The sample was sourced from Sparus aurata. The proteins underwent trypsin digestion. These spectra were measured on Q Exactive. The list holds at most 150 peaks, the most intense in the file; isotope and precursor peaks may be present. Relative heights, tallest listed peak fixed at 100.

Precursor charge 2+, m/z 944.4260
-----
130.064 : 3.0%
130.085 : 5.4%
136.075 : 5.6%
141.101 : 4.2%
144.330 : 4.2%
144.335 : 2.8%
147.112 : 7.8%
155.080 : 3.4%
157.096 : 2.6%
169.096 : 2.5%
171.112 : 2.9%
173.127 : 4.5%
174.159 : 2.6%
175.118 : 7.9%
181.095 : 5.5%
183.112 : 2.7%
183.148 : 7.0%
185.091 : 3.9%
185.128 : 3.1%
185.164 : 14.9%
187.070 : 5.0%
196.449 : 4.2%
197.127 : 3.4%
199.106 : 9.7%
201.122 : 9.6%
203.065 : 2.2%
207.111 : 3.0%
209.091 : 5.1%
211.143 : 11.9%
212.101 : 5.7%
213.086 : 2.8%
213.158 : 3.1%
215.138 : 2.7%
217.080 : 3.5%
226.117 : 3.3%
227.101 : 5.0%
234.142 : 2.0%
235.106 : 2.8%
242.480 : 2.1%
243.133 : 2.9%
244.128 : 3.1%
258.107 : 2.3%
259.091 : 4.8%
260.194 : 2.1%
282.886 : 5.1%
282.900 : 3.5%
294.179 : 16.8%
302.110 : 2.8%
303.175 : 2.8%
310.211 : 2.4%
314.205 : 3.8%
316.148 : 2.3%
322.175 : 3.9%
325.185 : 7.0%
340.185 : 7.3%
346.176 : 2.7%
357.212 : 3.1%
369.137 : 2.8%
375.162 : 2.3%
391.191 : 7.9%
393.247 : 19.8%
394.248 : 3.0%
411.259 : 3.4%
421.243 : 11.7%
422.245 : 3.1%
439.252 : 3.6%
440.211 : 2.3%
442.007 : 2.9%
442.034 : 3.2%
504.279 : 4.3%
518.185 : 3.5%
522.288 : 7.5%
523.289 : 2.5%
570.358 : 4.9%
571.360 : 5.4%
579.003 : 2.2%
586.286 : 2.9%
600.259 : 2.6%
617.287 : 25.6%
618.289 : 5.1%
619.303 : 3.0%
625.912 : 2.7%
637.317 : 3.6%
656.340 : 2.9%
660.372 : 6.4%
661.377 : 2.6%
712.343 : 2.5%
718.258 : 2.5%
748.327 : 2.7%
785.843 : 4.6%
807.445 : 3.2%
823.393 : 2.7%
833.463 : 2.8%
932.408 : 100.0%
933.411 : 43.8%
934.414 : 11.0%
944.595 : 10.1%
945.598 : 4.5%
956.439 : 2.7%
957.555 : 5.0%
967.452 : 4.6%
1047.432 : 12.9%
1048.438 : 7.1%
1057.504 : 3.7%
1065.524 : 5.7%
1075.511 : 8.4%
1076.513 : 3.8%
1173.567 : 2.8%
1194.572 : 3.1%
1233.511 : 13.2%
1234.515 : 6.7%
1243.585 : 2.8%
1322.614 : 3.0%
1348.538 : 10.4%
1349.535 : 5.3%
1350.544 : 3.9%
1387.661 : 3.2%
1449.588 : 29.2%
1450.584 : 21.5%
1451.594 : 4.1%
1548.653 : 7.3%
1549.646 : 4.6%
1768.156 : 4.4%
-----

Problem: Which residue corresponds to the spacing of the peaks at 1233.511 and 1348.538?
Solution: The step is 115.027; aspartate (D) has residue mass 115.027 and matches it.

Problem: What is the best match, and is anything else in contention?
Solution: EPLVTDWDPSMPESER (0.99)

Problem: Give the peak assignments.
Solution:
157.096: int. PS-CO
173.127: int. VT-CO
175.118: y_1
183.112: int. VT-H2O
183.148: int. PL-CO
185.091: int. PS
185.164: int. LV-CO
199.106: a_2
201.122: int. VT
209.091: b_2-H2O
211.143: int. PL
213.086: int. DP
213.158: int. LV
217.080: int. TD
227.101: b_2
302.110: int. DW
310.211: int. PLV
314.205: int. LVT
316.148: int. VTD
322.175: b_3-H2O
340.185: b_3
391.191: y_3
411.259: a_4
421.243: b_4-H2O
422.245: b_4-H2O isotope
439.252: b_4
518.185: int. TDWD
522.288: b_5-H2O
523.289: b_5-H2O isotope
600.259: y_5-NH3
617.287: y_5
618.289: y_5 isotope
637.317: b_6-H2O
748.327: y_6
823.393: b_7-H2O
932.408: y_8
933.411: y_8 isotope
934.414: y_8 2nd isotope
956.439: b_8
1047.432: y_9
1048.438: y_9 isotope
1233.511: y_10
1234.515: y_10 isotope
1348.538: y_11
1349.535: y_11 isotope
1350.544: y_11 2nd isotope
1449.588: y_12
1450.584: y_12 isotope
1451.594: y_12 2nd isotope
1548.653: y_13
1549.646: y_13 isotope

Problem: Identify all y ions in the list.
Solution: y1, y3, y5, y6, y8, y9, y10, y11, y12 and y13.